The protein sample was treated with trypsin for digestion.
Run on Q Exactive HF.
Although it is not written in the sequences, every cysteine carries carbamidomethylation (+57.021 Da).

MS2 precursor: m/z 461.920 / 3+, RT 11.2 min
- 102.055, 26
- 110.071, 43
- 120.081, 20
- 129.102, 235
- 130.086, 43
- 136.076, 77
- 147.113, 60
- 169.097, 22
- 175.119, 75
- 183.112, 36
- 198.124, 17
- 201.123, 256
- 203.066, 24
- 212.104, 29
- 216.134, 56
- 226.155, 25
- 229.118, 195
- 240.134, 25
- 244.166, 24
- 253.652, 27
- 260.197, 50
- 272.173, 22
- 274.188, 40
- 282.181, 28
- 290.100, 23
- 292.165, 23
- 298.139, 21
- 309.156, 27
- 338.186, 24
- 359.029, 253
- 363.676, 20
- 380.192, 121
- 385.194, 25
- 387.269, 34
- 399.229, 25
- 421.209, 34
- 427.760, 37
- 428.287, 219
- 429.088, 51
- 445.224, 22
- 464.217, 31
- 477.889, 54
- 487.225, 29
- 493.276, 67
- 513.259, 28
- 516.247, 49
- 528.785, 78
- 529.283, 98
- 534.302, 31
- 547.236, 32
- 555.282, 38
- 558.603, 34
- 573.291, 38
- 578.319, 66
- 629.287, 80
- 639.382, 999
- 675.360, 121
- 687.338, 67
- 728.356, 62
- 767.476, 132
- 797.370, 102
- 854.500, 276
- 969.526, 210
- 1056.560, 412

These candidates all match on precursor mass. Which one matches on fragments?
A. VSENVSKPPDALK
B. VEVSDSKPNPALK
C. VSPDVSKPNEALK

Answer: B
The b and y ions that match come to 2 for A, 12 for B and 2 for C.

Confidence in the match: firm
Peak assignments: 102.06 E immonium, 129.10 y1-H2O+, 130.09 y1-NH3+, 147.11 y1+, 169.10 int. PA, 198.12 int. SK-H2O, 201.12 a2+, 203.07 int. SD, 212.10 int. PN, 216.13 int. SK, 226.16 int. KP, 229.12 b2+, 260.20 y2+, 282.18 int. PAL, 290.10 int. SDS, 309.16 int. PNP, 380.19 int. PNPA, 427.76 y8++, 428.29 y4+, 493.28 int. PNPAL, 528.79 y10++, 529.28 y10++ iso1, 578.32 y11++, 639.38 y6+, 728.36 b7-NH3+, 767.48 y7+, 854.50 y8+, 969.53 y9+, 1056.56 y10+